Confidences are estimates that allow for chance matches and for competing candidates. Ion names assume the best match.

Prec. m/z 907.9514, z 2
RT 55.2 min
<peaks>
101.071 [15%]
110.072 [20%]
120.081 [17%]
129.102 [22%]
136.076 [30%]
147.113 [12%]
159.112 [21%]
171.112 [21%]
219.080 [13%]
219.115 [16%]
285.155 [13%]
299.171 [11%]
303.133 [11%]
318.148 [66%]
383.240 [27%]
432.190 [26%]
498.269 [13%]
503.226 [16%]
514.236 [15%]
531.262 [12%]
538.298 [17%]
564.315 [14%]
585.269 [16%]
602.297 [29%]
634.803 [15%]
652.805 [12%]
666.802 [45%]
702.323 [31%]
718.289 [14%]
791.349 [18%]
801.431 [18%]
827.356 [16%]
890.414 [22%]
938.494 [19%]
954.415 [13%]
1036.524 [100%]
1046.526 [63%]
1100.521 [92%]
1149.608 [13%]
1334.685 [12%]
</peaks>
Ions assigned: 147.113 -> y1 +K | 383.240 -> y3 +HV | 498.269 -> y4 +D | 1100.521 -> y9 | 171.112 -> b2 +VA | 318.148 -> b3 +M(+15.99) | 531.262 -> b5 +VN | 602.297 -> b6 +A | 129.102 -> y1-18 | 1036.524 -> y9-64 | 1149.608 -> y10-64 | 1334.685 -> y12-64 | 514.236 -> b5-17 | 538.298 -> b6-64 | 585.269 -> b6-17 | 285.155 -> VNA internal | 299.171 -> NAI internal | 432.190 -> AM(+15.99)VN internal | 718.289 -> PM(+15.99)NMLD internal | 110.072 -> immonium H
Proposed peptide: VAM(+15.99)VNAIPM(+15.99)NMLDHVK, 55%; alternatively VAM(+15.99)VNAIPMNM(+15.99)LDHVK, 40%
Precursor neutral mass: 1813.888 Da

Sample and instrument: Organism: Drosophila melanogaster. The peptides result from digestion with trypsin. Peptides were fragmented with HCD and the spectra were recorded on Q Exactive.